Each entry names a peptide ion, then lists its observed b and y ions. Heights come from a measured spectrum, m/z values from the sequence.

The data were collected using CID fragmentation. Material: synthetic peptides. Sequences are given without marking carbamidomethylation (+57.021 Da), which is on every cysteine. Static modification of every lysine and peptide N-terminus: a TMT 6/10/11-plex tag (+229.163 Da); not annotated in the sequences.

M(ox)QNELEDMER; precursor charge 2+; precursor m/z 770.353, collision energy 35
304.162  2 y2
377.206  5 b1
435.202  100 y3
505.264  4 b2
550.229  34 y4
619.307  3 b3
679.272  5 y5
748.350  30 b4
792.356  26 y6
861.434  7 b5
921.398  4 y7
990.476  23 b6
1035.441  7 y8
1105.503  68 b7
1163.500  11 y9
1236.544  5 b8
1365.586  19 b9

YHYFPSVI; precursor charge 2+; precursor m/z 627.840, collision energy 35
231.170  4 y2
415.255  48 y4
420.716  20 b4^2
469.242  15 b5^2
512.758  31 b6^2
530.292  7 b2
562.324  58 y5
693.356  15 b3
725.387  1 y6
840.424  100 b4
862.446  1 y7
1024.509  2 b6

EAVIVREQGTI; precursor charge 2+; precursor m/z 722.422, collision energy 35
352.190  2 y6^2
359.213  35 b1
430.250  35 b2
449.290  27 b6^2
458.267  6 y8^2
507.801  6 y9^2
513.811  8 b7^2
529.318  69 b3
543.319  12 y10^2
547.272  6 y5
577.840  21 b8^2
606.351  25 b9^2
642.402  96 b4
656.875  100 b10^2
703.373  23 y6
741.471  46 b5
802.442  27 y7
897.572  8 b6
915.526  52 y8
1014.594  35 y9
1026.615  8 b7
1085.631  60 y10
1154.673  4 b8

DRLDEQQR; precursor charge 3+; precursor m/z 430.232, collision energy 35
175.119  8 y1
251.153  7 b2^2
303.178  5 y2
307.695  2 b3^2
338.156  4 y5^2
345.197  9 b1
365.208  100 b4^2
394.698  2 y6^2
429.730  2 b5^2
472.749  10 y7^2
493.759  9 b6^2
501.298  3 b2
557.788  11 b7^2
560.279  31 y4
675.306  3 y5

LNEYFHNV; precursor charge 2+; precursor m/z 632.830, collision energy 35
232.129  1 y2
343.254  2 b1
369.188  4 y3
457.297  1 b2
516.257  8 y4
517.269  33 b6^2
574.290  100 b7^2
586.340  6 b3
679.320  2 y5
749.403  7 b4
896.472  28 b5
922.405  1 y7
1033.530  5 b6

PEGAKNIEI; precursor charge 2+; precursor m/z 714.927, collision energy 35
456.266  14 b2
458.787  3 y6^2
471.295  8 b5^2
487.298  3 y7^2
513.287  6 b3
528.316  31 b6^2
551.819  3 y8^2
584.324  20 b4
584.858  43 b7^2
649.379  100 b8^2
845.529  5 y5
916.567  2 y6
941.582  2 b5
973.588  15 y7
1055.625  2 b6
1102.631  3 y8
1168.709  1 b7

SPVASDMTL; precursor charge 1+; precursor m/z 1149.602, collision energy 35
513.323  15 b3
584.361  17 b4
671.393  10 b5
786.419  100 b6
833.407  23 y8
917.460  41 b7
1018.508  46 b8

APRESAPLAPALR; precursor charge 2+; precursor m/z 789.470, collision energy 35
301.207  23 b1
359.240  4 y3
421.240  4 b6^2
456.293  19 y4
469.766  2 b7^2
512.793  17 y10^2
526.309  17 b8^2
527.330  12 y5
554.361  12 b3
561.827  29 b9^2
610.353  8 b10^2
640.414  100 y6
645.872  63 b11^2
683.404  23 b4
702.414  58 b12^2
737.467  54 y7
770.436  12 b5
808.504  8 y8
841.473  12 b6
895.536  19 y9
1024.579  12 y10
1051.610  12 b8
1122.647  29 b9
1219.700  6 b10
1290.737  4 b11
1403.821  12 b12

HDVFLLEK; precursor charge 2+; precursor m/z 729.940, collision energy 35
367.229  18 b1
376.276  38 y1
482.256  100 b2
505.318  32 y2
581.324  42 b3
618.402  34 y3
731.486  1 y4
841.477  30 b5
878.555  51 y5
954.561  20 b6
977.623  70 y6
1083.604  23 b7
1092.650  38 y7

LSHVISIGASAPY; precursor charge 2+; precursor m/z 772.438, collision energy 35
279.134  77 y2
350.171  8 y3
433.768  15 b6^2
490.311  12 b7^2
518.821  85 b8^2
554.340  96 b9^2
565.262  8 y6
567.345  12 b3
597.856  50 b10^2
633.374  38 b11^2
666.414  27 b4
678.346  12 y7
681.901  42 b12^2
779.498  23 b5
866.530  19 b6
878.462  4 y9
979.614  27 b7
1036.635  8 b8
1107.672  23 b9
1194.704  19 b10
1265.741  100 b11

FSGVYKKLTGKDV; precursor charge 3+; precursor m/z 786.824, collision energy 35
377.239  2 b1
464.271  2 b2
521.292  1 b3
570.845  2 b6^2
590.371  1 y3
609.895  1 y7^2
620.361  4 b4
647.393  4 y4
748.440  100 y5
749.473  14 b7^2
806.016  6 b8^2
856.539  3 b9^2
861.524  4 y6
870.055  3 y9^2
885.050  1 b10^2
919.590  1 y10^2
948.100  3 y11^2
991.616  7 y12^2
1140.682  1 b6
1218.782  1 y7

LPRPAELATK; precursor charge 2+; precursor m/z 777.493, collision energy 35
343.254  61 b1
376.276  42 y1
440.307  2 b2
447.274  3 b6^2
477.323  38 y2
479.792  1 y7^2
503.816  1 b7^2
539.335  3 b8^2
548.361  29 y3
557.843  3 y8^2
589.858  11 b9^2
596.408  44 b3
606.369  92 y9^2
661.445  87 y4
693.461  3 b4
764.498  8 b5
790.487  9 y5
861.524  3 y6
893.541  81 b6
958.577  100 y7
1006.625  12 b7
1077.662  23 b8
1114.678  3 y8
1178.709  29 b9
1211.731  59 y9